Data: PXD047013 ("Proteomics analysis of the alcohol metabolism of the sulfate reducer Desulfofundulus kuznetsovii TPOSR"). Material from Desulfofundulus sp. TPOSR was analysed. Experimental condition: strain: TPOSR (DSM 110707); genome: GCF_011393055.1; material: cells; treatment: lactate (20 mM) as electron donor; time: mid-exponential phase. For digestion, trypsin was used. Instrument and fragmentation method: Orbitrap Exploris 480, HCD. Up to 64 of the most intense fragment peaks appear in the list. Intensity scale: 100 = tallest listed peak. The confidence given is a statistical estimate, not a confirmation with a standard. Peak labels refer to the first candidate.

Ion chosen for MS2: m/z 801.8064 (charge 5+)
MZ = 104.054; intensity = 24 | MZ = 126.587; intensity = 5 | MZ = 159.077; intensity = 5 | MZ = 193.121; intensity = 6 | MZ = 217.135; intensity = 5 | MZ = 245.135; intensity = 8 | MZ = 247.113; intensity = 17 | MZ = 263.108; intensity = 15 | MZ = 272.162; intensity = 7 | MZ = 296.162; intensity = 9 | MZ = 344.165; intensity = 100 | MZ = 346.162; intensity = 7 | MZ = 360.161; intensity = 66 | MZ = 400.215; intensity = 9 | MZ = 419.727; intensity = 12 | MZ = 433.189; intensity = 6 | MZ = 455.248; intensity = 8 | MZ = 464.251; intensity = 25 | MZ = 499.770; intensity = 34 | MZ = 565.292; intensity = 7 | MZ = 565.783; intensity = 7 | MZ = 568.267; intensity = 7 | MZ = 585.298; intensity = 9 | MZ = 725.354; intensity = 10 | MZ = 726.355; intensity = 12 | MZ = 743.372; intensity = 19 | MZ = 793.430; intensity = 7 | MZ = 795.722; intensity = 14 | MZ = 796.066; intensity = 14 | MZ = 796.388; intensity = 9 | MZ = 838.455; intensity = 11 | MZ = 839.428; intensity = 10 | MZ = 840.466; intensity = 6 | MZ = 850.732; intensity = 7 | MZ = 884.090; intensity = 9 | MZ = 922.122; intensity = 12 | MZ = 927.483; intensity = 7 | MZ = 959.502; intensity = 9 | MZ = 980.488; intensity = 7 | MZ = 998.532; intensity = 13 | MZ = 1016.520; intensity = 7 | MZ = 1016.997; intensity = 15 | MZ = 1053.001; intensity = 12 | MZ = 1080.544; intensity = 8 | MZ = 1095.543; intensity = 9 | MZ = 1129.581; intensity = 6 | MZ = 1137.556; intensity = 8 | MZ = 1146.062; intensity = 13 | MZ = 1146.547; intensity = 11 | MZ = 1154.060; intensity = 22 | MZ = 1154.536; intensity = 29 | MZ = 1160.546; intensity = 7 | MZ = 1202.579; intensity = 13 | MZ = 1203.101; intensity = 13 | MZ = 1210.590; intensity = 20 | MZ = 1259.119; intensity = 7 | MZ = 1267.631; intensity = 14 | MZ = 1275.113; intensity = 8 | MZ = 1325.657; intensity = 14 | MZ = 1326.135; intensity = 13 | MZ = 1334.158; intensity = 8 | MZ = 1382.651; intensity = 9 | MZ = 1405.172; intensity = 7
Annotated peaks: 263.108 (y2 +PM(ox)), 360.161 (y3 +P), 1053.001 (y20(2+)), 1275.113 (y24(2+)), 1325.657 (y25(2+) +T), 884.090 (y25(3+)), 1202.579 (y35(3+)), 159.077 (b2 +SA), 272.162 (b3 +L), 400.215 (b4 +Q), 585.298 (b6 +NA), 743.372 (b8 +AS), 927.483 (b10 +IA), 998.532 (b11 +A), 1129.581 (b12 +M), 296.162 (y3-64), 568.267 (b6-17), 725.354 (b8-18), 726.355 (b8-17), 838.455 (b9-18), 839.428 (b9-17), 104.054 (immonium M)
Match: SALQNAASIAAMILTTETLVAEKPEKEKDTGMGGGMPPM(ox) [0.30] / SALQNAASIAAMILTTETLVAEKPEKEKDTGM(ox)GGGMPPM [0.30] / SALQNAASIAAMILTTETLVAEKPEKEKDTGMGGGM(ox)PPM [0.30]
Positional isomers that this scan does not fully resolve.
From protein: Chaperonin GroEL (groEL, A0A1M6E6S5)
Location: 501-539